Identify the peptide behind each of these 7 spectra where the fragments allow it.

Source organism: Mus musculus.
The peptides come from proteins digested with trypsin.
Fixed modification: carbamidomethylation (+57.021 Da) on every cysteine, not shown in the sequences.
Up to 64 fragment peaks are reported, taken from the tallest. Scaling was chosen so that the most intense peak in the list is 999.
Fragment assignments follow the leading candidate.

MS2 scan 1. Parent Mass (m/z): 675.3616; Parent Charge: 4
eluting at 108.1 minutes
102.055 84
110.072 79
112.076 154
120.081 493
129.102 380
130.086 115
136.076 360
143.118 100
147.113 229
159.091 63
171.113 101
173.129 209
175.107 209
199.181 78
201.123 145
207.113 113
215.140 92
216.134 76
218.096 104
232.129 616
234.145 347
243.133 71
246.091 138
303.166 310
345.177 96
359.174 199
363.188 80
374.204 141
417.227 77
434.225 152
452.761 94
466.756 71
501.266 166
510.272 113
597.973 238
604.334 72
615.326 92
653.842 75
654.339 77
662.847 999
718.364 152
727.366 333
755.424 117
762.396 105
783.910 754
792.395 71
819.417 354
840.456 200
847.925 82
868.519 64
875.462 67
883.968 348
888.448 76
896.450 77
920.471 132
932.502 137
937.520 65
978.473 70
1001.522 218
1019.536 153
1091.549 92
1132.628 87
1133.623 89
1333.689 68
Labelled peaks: 147.113: y_1 | 234.145: y_2 | 363.188: y_3 | 434.225: y_4 | 604.334: y_6 | 662.847: y_13²⁺ | 727.366: y_14²⁺ | 783.910: y_15²⁺ | 840.456: y_16²⁺ | 883.968: y_17²⁺ | 417.227: b_3 | 615.326: b_5 | 762.396: b_6 | 819.417: b_7 | 932.502: b_8 | 466.756: b_8²⁺ | 1019.536: b_9 | 510.272: b_9²⁺ | 1132.628: b_10 | 129.102: y_1-H2O | 130.086: y_1-NH3 | 216.134: y_2-H2O | 345.177: y_3-H2O | 653.842: y_13-H2O²⁺ | 654.339: y_13-NH3²⁺ | 718.364: y_14-H2O²⁺ | 875.462: y_17-NH3²⁺ | 755.424: b_7-CH4SO | 1001.522: b_9-H2O | 501.266: b_9-H2O²⁺ | 143.118: int GL-CO | 171.113: int GL | 173.129: int LS-CO | 201.123: int LS | 215.140: int LE-CO | 243.133: int LE | 102.055: imm E | 120.081: imm F | 1133.623: b_10+i
Candidate: LRM(+15.99)PTFGLSLLEPRPSGPEAVAESK, 99%
Chemical formula: C119H196N32O37S
Error: +0.5 ppm
Intensity explained: 67%

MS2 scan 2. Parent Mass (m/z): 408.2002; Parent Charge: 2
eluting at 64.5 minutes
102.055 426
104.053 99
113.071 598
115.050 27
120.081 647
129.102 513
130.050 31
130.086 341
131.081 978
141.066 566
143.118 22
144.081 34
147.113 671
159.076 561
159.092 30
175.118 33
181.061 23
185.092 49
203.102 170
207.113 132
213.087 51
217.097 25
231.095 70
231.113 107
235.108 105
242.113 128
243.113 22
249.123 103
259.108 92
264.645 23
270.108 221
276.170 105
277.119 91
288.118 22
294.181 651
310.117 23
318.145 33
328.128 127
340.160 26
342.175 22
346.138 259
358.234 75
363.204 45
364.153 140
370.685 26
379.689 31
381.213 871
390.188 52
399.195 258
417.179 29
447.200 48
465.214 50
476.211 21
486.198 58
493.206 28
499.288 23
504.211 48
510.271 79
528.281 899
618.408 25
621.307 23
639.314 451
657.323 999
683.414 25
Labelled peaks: 147.113: y_1 | 294.181: y_2 | 381.213: y_3 | 528.281: y_4 | 264.645: y_4²⁺ | 657.323: y_5 | 379.689: y_6²⁺ | 159.076: b_2 | 288.118: b_3 | 129.102: y_1-H2O | 130.086: y_1-NH3 | 276.170: y_2-H2O | 363.204: y_3-H2O | 510.271: y_4-H2O | 639.314: y_5-H2O | 370.685: y_6-H2O²⁺ | 141.066: b_2-H2O | 270.108: b_3-H2O | 417.179: b_4-H2O | 504.211: b_5-H2O | 131.081: a_2 | 399.195: prec-H2O²⁺ | 203.102: int TE-CO | 207.113: int FS-CO | 213.087: int TE-H2O | 217.097: int FS-H2O | 231.095: int TE | 235.108: int FS | 249.123: int EF-CO | 259.108: int EF-H2O | 277.119: int EF | 346.138: int EFS-H2O | 364.153: int EFS | 102.055: imm E | 120.081: imm F
Candidate: GTEFSFK, 99%
Chemical formula: C38H54N8O12
Error: -0.3 ppm
Intensity explained: 85%

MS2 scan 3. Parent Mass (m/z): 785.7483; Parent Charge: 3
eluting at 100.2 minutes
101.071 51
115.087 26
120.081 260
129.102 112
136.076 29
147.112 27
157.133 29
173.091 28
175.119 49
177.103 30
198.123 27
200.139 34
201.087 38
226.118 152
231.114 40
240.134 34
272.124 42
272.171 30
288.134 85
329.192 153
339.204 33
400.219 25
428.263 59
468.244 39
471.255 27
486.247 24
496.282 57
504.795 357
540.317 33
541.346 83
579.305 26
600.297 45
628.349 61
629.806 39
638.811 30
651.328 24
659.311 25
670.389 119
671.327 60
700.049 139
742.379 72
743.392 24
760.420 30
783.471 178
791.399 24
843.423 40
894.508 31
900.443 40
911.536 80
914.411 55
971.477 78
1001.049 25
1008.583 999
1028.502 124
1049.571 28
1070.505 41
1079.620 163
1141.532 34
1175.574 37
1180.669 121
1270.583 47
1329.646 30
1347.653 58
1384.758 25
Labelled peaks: 175.119: y_1 | 272.171: y_2 | 329.192: y_3 | 428.263: y_4 | 541.346: y_5 | 670.389: y_6 | 783.471: y_7 | 911.536: y_8 | 1008.583: y_9 | 504.795: y_9²⁺ | 1079.620: y_10 | 540.317: y_10²⁺ | 1180.669: y_11 | 1384.758: y_13 | 200.139: b_2 | 400.219: b_4 | 471.255: b_5 | 600.297: b_6 | 671.327: b_7 | 742.379: b_8 | 843.423: b_9 | 900.443: b_10 | 971.477: b_11 | 486.247: b_11²⁺ | 1028.502: b_12 | 1175.574: b_13 | 638.811: b_14²⁺ | 1347.653: b_15 | 894.508: y_8-NH3 | 496.282: y_9-NH3²⁺ | 629.806: b_14-H2O²⁺ | 1329.646: b_15-H2O | 173.091: int AT | 198.123: int PQ-CO | 201.087: int AE | 226.118: int PQ | 272.124: int AEA | 339.204: int PQI | 468.244: int PQIE | 101.071: imm Q | 120.081: imm F
Candidate: AKAEAEAATGAGFTAPQIELVGPR, 50% / AKAEAEAATGAGFTAPQLELVGPR, 50%

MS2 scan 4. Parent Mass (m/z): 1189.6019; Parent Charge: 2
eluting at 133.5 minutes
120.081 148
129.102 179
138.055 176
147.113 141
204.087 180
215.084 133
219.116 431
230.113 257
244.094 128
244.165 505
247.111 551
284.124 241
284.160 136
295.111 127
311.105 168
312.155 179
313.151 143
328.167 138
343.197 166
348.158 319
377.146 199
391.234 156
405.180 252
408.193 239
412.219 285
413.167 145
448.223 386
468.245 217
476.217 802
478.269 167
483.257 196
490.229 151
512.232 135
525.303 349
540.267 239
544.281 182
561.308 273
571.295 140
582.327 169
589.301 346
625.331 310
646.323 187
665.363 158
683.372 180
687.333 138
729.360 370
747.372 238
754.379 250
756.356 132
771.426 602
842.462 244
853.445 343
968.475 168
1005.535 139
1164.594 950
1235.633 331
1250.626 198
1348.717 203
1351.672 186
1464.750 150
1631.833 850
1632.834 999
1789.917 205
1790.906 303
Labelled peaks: 147.113: y_1 | 244.165: y_2 | 391.234: y_3 | 478.269: y_4 | 625.331: y_5 | 754.379: y_6 | 853.445: y_7 | 968.475: y_8 | 1164.594: y_10 | 1235.633: y_11 | 1348.717: y_12 | 1631.833: y_15 | 1789.917: y_17 | 247.111: b_2 | 348.158: b_3 | 405.180: b_4 | 476.217: b_5 | 589.301: b_6 | 646.323: b_7 | 747.372: b_8 | 129.102: y_1-H2O | 284.160: b_3-CH4SO | 412.219: b_5-CH4SO | 525.303: b_6-CH4SO | 571.295: b_6-H2O | 582.327: b_7-CH4SO | 683.372: b_8-CH4SO | 729.360: b_8-H2O | 219.116: a_2 | 448.223: a_5 | 561.308: a_6 | 230.113: int TGA | 284.124: int PAD | 312.155: int PVD | 343.197: int TGAL | 468.245: int PADLA | 540.267: int PVDVE | 687.333: int PVDVEF | 120.081: imm F | 1632.834: y_15+i | 1790.906: y_17+i
Candidate: M(+15.99)VTGALGTPADLAPVDVEFSFPK, 99%
Chemical formula: C108H168N24O34S
Error: +0.7 ppm
Intensity explained: 75%

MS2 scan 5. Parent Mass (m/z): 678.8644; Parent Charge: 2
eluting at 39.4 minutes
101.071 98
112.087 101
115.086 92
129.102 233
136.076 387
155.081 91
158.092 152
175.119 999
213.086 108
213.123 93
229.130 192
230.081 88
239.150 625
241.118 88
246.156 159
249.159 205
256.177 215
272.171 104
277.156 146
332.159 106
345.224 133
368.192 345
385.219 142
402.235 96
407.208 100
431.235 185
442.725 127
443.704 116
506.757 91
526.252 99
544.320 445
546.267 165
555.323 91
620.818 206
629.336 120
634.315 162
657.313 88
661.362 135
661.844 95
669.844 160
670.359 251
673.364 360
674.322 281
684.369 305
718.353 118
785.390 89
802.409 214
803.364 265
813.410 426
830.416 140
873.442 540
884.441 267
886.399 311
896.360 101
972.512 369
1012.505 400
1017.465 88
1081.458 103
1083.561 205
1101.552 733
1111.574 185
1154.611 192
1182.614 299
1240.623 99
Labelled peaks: 175.119: y_1 | 246.156: y_2 | 345.224: y_3 | 544.320: y_5 | 673.364: y_6 | 802.409: y_7 | 873.442: y_8 | 972.512: y_9 | 1101.552: y_10 | 629.336: y_11²⁺ | 256.177: b_2 | 385.219: b_3 | 555.323: b_5 | 684.369: b_6 | 813.410: b_7 | 407.208: b_7²⁺ | 884.441: b_8 | 442.725: b_8²⁺ | 1012.505: b_9 | 506.757: b_9²⁺ | 1111.574: b_10 | 1182.614: b_11 | 158.092: y_1-NH3 | 229.130: y_2-NH3 | 1240.623: y_11-NH3 | 620.818: y_11-NH3²⁺ | 239.150: b_2-NH3 | 368.192: b_3-NH3 | 1154.611: a_11 | 101.071: imm Q | 112.087: imm R-NH3
Candidate: VREVAEEAQVAR, 99%
Chemical formula: C56H97N19O20
Error: -1.1 ppm
Intensity explained: 64%

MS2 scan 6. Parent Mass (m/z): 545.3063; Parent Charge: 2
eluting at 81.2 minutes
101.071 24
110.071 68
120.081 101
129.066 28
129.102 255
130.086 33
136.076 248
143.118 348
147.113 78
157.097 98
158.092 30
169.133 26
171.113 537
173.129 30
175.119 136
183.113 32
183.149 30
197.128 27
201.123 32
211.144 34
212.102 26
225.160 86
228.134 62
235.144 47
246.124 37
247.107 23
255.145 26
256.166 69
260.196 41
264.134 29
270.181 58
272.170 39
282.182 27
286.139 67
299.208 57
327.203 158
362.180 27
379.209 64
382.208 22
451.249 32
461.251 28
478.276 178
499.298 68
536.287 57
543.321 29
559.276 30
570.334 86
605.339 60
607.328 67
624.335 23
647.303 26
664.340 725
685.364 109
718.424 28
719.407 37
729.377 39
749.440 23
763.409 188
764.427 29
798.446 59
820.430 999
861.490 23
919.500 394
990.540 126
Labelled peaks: 175.119: y_1 | 379.209: y_3 | 478.276: y_4 | 664.340: y_6 | 763.409: y_7 | 382.208: y_7²⁺ | 820.430: y_8 | 919.500: y_9 | 990.540: y_10 | 171.113: b_2 | 270.181: b_3 | 327.203: b_4 | 158.092: y_1-NH3 | 362.180: y_3-NH3 | 461.251: y_4-NH3 | 451.249: y_9-H2O²⁺ | 143.118: a_2 | 299.208: a_4 | 129.102: int VG-CO | 157.097: int VG | 228.134: int AVG | 256.166: int VGV | 286.139: int VGE | 120.081: imm F
Candidate: VAVGVGEVGFR, 99%
Chemical formula: C49H80N14O14
Error: +0.2 ppm
Intensity explained: 72%

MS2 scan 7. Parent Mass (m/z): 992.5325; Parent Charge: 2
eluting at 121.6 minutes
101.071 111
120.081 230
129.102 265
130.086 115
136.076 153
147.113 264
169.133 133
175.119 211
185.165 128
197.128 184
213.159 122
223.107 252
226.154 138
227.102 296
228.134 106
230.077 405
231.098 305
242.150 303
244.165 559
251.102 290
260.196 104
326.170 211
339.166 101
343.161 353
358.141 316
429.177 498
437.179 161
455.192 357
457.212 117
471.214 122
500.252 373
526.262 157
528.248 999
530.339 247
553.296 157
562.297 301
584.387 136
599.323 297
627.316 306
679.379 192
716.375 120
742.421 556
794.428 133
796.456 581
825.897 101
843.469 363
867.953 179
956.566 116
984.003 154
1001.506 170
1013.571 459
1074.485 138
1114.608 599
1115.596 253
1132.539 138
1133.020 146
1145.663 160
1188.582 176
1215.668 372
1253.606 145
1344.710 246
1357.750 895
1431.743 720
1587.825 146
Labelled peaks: 147.113: y_1 | 244.165: y_2 | 796.456: y_7 | 1145.663: y_10 | 1357.750: y_12 | 679.379: y_12²⁺ | 197.128: b_2 | 326.170: b_3 | 457.212: b_4 | 528.248: b_5 | 627.316: b_6 | 129.102: y_1-H2O | 130.086: y_1-NH3 | 226.154: y_2-H2O | 169.133: a_2 | 500.252: a_5 | 599.323: a_6 | 343.161: int DVQ | 358.141: int PEM | 429.177: int PEMA | 553.296: int PDVQL | 562.297: int PDVHL | 101.071: imm Q
Candidate: VPEMAVPDVHLPDVQLPK, 99%
Chemical formula: C90H146N22O26S
Error: +0.3 ppm
Intensity explained: 44%